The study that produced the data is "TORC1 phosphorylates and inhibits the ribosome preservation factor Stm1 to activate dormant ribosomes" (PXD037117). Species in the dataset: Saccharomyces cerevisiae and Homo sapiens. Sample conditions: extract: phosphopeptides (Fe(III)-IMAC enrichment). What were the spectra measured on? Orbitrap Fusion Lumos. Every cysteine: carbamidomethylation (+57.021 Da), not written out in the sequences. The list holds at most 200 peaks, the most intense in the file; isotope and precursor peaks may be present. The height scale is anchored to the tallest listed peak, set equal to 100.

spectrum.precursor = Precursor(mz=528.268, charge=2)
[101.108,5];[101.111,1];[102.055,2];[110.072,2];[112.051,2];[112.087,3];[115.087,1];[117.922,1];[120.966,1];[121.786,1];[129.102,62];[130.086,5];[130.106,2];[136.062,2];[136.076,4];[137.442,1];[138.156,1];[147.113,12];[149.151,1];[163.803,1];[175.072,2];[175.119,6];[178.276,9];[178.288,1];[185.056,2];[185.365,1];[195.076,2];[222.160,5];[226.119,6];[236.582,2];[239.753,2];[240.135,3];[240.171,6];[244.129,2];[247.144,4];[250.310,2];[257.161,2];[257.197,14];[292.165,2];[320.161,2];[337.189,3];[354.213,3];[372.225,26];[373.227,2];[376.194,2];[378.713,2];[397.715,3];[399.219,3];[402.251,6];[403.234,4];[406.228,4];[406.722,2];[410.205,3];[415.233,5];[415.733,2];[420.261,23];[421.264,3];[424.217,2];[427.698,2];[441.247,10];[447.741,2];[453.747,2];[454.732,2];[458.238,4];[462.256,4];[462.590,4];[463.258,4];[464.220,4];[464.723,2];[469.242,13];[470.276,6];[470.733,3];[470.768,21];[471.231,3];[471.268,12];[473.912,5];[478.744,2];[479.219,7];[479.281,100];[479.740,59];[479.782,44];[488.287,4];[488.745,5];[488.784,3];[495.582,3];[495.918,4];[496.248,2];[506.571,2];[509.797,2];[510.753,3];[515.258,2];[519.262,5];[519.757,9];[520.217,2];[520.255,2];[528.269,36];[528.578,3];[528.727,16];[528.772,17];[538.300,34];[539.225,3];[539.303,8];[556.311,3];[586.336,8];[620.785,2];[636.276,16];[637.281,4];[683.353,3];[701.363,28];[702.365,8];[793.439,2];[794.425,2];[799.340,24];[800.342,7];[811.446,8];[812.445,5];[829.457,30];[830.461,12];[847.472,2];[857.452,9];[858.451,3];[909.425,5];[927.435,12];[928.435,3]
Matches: {"KKYPS(ph)PQK": "99%"}
Modifications: phosphorylation on S5
Molecular formula: C45H75N12O15P
Theoretical neutral mass: 1054.5212 Da
Matched intensity: 67%
Peak identities:
101.108  a1
129.102  y1-H2O
130.086  y1-NH3
130.106  y1-H2O M+1
136.076  imm. Y
147.113  y1
226.119  int PQ
240.171  b2-NH3
257.161  y2-H2O
257.197  b2
292.165  int KY
354.213  y3-H2O
372.225  y3
373.227  y3 M+1
402.251  b3-H2O
403.234  b3-NH3
406.228  b7-H3PO4²⁺
406.722  b7-H3PO4²⁺ M+1
415.233  y7-H3PO4²⁺
415.733  y7-H3PO4²⁺ M+1
420.261  b3
421.264  b3 M+1
441.247  y4-H3PO4
464.220  y7²⁺
464.723  y7²⁺ M+1
479.281  precursor-H3PO4²⁺
479.782  precursor-H3PO4²⁺ M+1
519.262  precursor-H2O²⁺
519.757  precursor-NH3²⁺
520.255  precursor-NH3²⁺ M+1
528.269  precursor²⁺
528.772  precursor²⁺ M+1
538.300  y5-H3PO4
539.225  y4
539.303  y5-H3PO4 M+1
586.336  b5-H3PO4
636.276  y5
637.281  y5 M+1
701.363  y6-H3PO4
702.365  y6-H3PO4 M+1
799.340  y6
800.342  y6 M+1
811.446  b7-H3PO4
812.445  b7-H3PO4 M+1
829.457  y7-H3PO4
830.461  y7-H3PO4 M+1
909.425  b7
927.435  y7
928.435  y7 M+1